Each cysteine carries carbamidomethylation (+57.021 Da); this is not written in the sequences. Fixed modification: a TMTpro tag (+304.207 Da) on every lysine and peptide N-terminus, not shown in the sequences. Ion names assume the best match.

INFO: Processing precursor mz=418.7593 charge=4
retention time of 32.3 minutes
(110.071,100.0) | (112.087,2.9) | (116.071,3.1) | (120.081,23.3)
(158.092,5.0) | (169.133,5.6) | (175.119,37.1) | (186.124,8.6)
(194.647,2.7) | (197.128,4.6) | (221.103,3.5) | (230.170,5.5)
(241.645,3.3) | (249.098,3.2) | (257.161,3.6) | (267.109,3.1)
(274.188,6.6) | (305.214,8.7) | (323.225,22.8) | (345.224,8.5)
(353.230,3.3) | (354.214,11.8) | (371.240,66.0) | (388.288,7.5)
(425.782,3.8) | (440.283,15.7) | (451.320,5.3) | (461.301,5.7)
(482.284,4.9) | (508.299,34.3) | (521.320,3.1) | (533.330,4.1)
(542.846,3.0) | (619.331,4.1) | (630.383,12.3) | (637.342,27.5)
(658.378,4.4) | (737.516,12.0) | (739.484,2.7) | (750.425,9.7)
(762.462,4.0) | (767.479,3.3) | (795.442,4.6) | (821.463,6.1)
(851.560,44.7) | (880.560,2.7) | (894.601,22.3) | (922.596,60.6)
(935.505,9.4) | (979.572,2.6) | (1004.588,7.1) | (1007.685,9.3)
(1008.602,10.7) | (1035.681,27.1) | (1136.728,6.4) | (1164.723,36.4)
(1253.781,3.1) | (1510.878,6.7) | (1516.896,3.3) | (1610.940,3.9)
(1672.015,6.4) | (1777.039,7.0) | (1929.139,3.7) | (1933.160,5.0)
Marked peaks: y1+ +R at 175.119, y2+ +V at 274.188, y3+ +P at 371.240, y3++ at 186.124, y4+ +H at 508.299, y5+ +E at 637.342, y6+ +I at 750.425, y7+ +A at 821.463, y8+ +N at 935.505, b1+ +K at 737.516, b2+ +N at 851.560, b3+ +A at 922.596, b4+ +I at 1035.681, b5+ +E at 1164.723, y1-NH3+ at 158.092, y2-NH3+ at 257.161, y3-H2O+ at 353.230, y3-NH3+ at 354.214, y5-H2O+ at 619.331, a3+ at 894.601, a4+ at 1007.685, a5+ at 1136.728, prec+ at 1672.015, int(PV-CO) at 169.133, int(PV) at 197.128, int(EH-H2O) at 249.098, int(EH) at 267.109, imm H at 110.071, imm R-NH3 at 112.087, cleaved tag at 305.214
Top hit: KNAIEHPVR
Estimated probability: 99%
Elemental formula: C62[13C]14H128N18[15N]4O19; Calculated monoisotopic mass: 1671.0077 Da; Matched intensity: 73%; Backbone bonds with an ion: 8 of 8; Source protein: Transmembrane 9 superfamily member 2 (Tm9sf2, Q66HG5); Species: Rattus norvegicus

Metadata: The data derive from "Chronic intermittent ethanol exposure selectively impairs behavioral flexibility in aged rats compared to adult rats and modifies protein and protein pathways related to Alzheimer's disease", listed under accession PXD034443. This sample is of Rattus norvegicus origin. Recorded for this sample: material: hippocampus; time: young adult (8 weeks old at start); tmt mix: ethanol gavage and water gavage rats; fraction: 8. Digestion was done with trypsin. Source instrument: Q Exactive HF.